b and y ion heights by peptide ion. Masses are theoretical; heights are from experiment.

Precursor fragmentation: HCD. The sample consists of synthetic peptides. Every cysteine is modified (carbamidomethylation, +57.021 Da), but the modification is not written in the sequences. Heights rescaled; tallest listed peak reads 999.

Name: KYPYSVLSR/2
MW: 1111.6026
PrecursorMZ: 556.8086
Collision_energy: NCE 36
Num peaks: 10
175.119 80 y1
262.151 20 y2
292.166 60 b2
375.235 50 y3
411.229 90 y7++
492.761 10 y8++
561.336 190 y5
724.399 150 y6
821.452 999 y7
984.515 130 y8

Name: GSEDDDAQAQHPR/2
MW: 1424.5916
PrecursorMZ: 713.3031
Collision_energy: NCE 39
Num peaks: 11
145.061 70 b2
175.119 380 y1
272.172 999 y2
409.231 410 y3
537.289 250 y4
608.326 460 y5
736.385 370 y6
807.422 509 y7
922.449 300 y8
1037.476 210 y9
1152.503 260 y10

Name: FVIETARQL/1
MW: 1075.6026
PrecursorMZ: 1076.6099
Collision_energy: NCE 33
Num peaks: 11
247.144 539 b2
260.160 80 y2
360.228 200 b3
416.262 150 y3
487.299 200 y4
489.271 270 b4
588.346 819 y5
590.318 170 b5
661.356 110 b6
817.457 999 b7
945.515 410 b8